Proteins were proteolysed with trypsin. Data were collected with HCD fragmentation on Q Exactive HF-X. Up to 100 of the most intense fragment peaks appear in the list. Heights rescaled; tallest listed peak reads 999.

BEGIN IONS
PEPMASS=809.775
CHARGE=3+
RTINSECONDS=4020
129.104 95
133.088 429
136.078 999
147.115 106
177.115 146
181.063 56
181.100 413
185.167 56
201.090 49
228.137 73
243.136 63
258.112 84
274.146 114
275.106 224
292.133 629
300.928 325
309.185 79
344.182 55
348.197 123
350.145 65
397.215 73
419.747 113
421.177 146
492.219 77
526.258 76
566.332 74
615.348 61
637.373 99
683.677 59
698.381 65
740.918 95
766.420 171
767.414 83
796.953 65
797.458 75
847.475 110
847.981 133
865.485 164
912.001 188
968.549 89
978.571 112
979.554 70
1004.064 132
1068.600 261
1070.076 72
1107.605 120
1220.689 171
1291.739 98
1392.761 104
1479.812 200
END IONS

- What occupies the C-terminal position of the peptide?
  Lysine [K].

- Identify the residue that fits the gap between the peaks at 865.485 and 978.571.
  The gap amounts to 113.086; the matching residue is leucine or isoleucine (L/I) at residue mass 113.084.

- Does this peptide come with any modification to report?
  No reportable modification.

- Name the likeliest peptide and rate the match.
  1. YQEALETISTALELVEAGAYKK (confident, 99%)

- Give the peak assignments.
  imm. Y 136.078; b2 292.133; y20++ 1068.600; b2-NH3 275.106; y14 1479.812; y17++ 912.001; y7 766.420; y11 1220.689; y8 865.485; b3 421.177; y16++ 13C 847.981; y19++ 1004.064; y10 1107.605; y9 978.571; y16++ 847.475; y1 147.115; y13 1392.761; y6 637.373; y12 1291.739; y1-H2O 129.104; y18++ 968.549; int(QE) 258.112; b4 492.219; y15++ 13C 797.458; y5 566.332; y15++ 796.953; int(LE) 243.136; int(LET) 344.182; int(EA) 201.090

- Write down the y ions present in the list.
  y1, y5, y6, y7, y8, y9, y10, y11, y12, y13, y14, y15, y16, y17, y18, y19 and y20.

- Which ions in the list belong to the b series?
  b2, b3 and b4.